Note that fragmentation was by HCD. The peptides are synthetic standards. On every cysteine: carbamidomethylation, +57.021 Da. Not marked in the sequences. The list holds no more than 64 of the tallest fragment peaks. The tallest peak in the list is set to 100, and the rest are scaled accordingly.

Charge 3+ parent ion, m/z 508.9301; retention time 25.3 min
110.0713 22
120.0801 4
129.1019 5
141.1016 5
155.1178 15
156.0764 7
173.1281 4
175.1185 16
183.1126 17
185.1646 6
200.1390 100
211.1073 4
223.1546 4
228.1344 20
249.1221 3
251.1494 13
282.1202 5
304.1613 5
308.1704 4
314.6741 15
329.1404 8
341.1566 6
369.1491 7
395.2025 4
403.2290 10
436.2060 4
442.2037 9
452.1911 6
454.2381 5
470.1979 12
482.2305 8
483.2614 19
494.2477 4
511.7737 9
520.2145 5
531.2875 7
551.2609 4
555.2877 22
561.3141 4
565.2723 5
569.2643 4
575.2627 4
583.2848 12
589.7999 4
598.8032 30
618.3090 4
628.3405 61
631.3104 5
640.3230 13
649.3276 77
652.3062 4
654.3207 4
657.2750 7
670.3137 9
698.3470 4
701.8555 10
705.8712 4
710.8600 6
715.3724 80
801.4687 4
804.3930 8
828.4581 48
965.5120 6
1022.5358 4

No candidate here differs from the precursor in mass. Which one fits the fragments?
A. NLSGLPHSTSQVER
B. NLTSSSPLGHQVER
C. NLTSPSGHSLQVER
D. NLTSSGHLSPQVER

Option D.

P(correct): 99%
Peaks accounted for: 110.0713 H immonium; 175.1185 y1; 200.1390 a2; 211.1073 b2-NH3; 223.1546 internal HL-CO; 228.1344 b2; 251.1494 internal HL; 282.1202 internal SGH; 304.1613 y2; 308.1704 internal GHL; 314.6741 y5(2+); 369.1491 internal SSGH; 395.2025 internal SGHL; 403.2290 y3; 483.2614 y8(2+); 511.7737 y9(2+); 531.2875 y4; 555.2877 y10(2+); 589.7999 y11-H2O(2+); 598.8032 y11(2+); 628.3405 y5; 640.3230 y12-H2O(2+); 649.3276 y12(2+); 698.3470 y6-NH3; 705.8712 y13(2+); 715.3724 y6; 828.4581 y7; 965.5120 y8; 1022.5358 y9